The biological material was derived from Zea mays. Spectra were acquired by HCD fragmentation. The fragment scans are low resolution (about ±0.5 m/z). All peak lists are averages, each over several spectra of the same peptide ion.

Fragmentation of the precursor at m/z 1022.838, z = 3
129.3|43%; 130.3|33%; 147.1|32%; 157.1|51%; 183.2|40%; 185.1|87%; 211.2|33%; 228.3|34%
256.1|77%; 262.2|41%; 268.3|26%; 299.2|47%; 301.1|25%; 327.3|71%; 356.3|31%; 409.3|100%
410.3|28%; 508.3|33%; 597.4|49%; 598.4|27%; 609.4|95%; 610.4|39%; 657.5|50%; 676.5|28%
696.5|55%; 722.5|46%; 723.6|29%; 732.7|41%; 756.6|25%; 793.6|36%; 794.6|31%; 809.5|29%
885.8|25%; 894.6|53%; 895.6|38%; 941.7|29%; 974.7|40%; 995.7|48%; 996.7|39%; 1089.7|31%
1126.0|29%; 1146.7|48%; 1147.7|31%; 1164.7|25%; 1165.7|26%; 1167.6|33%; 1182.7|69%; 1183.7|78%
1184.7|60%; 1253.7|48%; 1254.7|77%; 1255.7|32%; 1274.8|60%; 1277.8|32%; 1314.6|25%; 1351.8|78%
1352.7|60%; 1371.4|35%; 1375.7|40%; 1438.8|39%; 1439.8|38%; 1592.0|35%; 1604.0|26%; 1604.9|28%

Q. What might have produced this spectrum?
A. IAAAINYGDHGTTFGGGPLAC[+57.0215]QTAITVFDK
Probability correct: 99%

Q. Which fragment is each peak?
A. 147.1 [y1]; 185.1 [b2]; 228.3 [a3]; 256.1 [b3]; 262.2 [y2]; 327.3 [b4]; 409.3 [y3]; 410.3 [y3 isotope]; 508.3 [y4]; 609.4 [y5]; 610.4 [y5 isotope]; 722.5 [y6]; 732.7 [y13^2]; 756.6 [b8-H2O]; 793.6 [y7]; 894.6 [y8]; 895.6 [y8 isotope]; 1089.7 [y21^2]; 1165.7 [y10-NH3]; 1182.7 [y10]; 1253.7 [y11]; 1314.6 [y25^2]; 1604.0 [b17]; 1604.9 [b17 isotope]

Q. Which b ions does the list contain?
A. b2, b3, b4 and b17.